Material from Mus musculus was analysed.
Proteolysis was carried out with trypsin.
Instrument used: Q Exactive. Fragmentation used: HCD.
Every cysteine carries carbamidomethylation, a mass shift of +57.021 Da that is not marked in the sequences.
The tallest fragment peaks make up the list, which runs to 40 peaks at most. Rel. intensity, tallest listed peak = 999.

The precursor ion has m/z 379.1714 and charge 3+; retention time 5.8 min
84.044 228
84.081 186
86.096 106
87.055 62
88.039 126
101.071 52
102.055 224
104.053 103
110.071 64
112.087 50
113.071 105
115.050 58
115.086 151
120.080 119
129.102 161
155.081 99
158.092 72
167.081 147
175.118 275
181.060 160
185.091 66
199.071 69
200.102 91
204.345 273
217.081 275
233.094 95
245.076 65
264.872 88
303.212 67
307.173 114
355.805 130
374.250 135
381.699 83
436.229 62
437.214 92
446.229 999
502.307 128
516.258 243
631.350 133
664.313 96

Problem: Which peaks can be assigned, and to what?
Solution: 175.118 y1 +R | 303.212 y2 +K | 374.250 y3 +A | 502.307 y4 +Q | 631.350 y5 +E | 381.699 y6²⁺ +M | 245.076 b2 +DE | 158.092 y1-NH3 | 307.173 y5-H2O²⁺ | 437.214 y7-H2O²⁺ | 88.039 a1 | 217.081 a2 | 200.102 internal QA | 84.044 immonium E-H2O | 84.081 immonium K-NH3 | 101.071 immonium Q | 102.055 immonium E | 104.053 immonium M | 112.087 immonium R-NH3

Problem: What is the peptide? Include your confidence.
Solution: DEEMEQAKR
Reliability: confident
Other possibilities: none

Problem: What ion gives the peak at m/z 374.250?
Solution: The identity of the m/z 374.250 peak is y3: the last 3 residues (AKR), charge 1+.

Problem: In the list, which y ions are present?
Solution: y1, y2, y3, y4, y5 and y6.